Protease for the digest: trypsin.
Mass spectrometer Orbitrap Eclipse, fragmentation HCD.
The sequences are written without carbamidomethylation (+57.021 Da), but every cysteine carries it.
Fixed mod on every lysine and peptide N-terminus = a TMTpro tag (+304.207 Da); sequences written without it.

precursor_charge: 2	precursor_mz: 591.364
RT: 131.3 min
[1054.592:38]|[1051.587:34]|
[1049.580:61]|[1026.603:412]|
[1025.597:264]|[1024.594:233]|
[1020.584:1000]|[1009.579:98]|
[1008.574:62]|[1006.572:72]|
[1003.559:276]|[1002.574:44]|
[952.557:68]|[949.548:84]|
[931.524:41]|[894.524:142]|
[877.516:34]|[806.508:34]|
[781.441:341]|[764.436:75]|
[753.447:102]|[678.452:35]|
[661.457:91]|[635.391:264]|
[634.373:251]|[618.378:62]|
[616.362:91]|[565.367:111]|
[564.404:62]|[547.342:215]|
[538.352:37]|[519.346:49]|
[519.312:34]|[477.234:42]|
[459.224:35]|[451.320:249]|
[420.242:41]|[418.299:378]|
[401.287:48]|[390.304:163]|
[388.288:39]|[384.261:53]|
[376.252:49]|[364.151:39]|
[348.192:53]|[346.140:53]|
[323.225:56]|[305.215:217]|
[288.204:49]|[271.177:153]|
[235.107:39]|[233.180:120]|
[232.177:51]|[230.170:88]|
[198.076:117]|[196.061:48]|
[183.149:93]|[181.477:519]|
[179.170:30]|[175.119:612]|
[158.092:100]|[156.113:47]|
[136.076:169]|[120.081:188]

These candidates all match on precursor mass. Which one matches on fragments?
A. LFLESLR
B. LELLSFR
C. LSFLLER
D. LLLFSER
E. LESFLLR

Selected: E, LESFLLR. In terms of matched b and y ions, the counts are 7 for A, 5 for B, 3 for C, 3 for D and 10 for E.

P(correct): 99%
Peak assignments: 175.119 is y1 | 418.299 is b1 | 781.441 is b4 | 635.391 is y5 | 634.373 is b3 | 305.215 is whole tag | 547.342 is b2 | 120.081 is immonium F | 390.304 is a1 | 271.177 is y2-NH3 | 894.524 is b5 | 753.447 is a4 | 158.092 is y1-NH3 | 616.362 is b3-H2O | 764.436 is y6 | 384.261 is y3-NH3 | 346.140 is internal ESF-H2O | 348.192 is internal SFL | 519.346 is a2 | 288.204 is y2 | 401.287 is y3 | 477.234 is internal ESFL | 364.151 is internal ESF